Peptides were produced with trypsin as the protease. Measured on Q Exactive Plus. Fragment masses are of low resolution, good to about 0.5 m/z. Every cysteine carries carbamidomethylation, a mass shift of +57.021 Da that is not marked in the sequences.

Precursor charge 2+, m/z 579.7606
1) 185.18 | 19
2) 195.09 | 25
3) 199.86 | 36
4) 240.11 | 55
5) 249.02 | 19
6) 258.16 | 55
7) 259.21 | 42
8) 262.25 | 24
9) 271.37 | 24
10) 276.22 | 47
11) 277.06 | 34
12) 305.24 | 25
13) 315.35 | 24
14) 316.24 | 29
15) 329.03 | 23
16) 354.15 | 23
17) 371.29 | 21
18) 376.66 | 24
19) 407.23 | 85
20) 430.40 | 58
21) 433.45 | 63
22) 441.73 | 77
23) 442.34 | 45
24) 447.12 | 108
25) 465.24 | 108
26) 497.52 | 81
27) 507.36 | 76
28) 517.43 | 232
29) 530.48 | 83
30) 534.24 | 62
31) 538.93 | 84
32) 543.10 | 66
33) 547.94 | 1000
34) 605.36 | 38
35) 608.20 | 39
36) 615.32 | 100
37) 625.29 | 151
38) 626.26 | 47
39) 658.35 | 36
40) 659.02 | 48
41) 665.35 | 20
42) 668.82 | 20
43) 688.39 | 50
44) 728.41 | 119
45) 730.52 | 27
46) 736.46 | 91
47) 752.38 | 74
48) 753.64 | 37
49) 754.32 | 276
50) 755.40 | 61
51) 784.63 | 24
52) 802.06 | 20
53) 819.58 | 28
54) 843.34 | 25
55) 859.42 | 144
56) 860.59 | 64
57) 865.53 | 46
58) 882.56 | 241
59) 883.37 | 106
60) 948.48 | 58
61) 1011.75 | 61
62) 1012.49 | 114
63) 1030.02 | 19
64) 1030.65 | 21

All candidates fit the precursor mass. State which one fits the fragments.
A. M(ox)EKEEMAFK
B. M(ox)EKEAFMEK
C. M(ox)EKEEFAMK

Select B (M(ox)EKEAFMEK).

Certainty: near certain
Annotation:
  249.02 a2
  258.16 y2-H2O
  276.22 y2
  407.23 y3
  441.73 y7²⁺
  534.24 b4
  605.36 b5
  608.20 y5-NH3
  625.29 y5
  626.26 y5 M+1
  752.38 b6
  754.32 y6
  755.40 y6 M+1
  882.56 y7
  1012.49 b8